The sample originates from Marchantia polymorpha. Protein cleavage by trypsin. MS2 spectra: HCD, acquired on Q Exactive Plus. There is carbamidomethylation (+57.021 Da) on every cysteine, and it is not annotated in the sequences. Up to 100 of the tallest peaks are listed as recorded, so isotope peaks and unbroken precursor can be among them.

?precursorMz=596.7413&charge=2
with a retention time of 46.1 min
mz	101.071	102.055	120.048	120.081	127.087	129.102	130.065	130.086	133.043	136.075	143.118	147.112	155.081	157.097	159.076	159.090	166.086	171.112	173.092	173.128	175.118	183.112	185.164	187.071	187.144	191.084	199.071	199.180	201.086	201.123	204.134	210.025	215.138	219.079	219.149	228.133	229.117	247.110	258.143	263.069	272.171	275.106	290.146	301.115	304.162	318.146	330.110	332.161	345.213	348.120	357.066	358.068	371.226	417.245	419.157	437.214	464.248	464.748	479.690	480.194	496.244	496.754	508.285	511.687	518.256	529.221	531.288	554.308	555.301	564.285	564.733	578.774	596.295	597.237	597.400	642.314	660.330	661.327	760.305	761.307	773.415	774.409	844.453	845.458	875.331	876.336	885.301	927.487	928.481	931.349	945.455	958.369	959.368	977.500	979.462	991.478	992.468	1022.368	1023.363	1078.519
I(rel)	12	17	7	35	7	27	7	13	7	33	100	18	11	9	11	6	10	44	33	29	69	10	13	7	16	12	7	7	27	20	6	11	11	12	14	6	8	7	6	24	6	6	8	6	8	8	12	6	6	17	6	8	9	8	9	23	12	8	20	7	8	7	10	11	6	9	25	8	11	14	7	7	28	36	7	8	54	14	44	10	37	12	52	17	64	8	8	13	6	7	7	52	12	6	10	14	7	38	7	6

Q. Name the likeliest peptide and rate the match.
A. AVM[Oxidation]DYCFDR, probability 0.99

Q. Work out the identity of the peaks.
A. 120.081 imm. F, 133.043 imm. C(cam), 136.075 imm. Y, 143.118 a2, 171.112 b2, 175.118 y1, 290.146 y2, 318.146 b3, 437.214 y3, 479.690 y7-64(2+), 480.194 y7-64(2+) 13C, 511.687 y7(2+), 760.305 y5, 761.307 y5 13C, 875.331 y6, 876.336 y6 13C, 958.369 y7-64, 959.368 y7-64 13C, 1022.368 y7, 1023.363 y7 13C

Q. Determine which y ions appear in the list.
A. y1, y2, y3, y5, y6 and y7.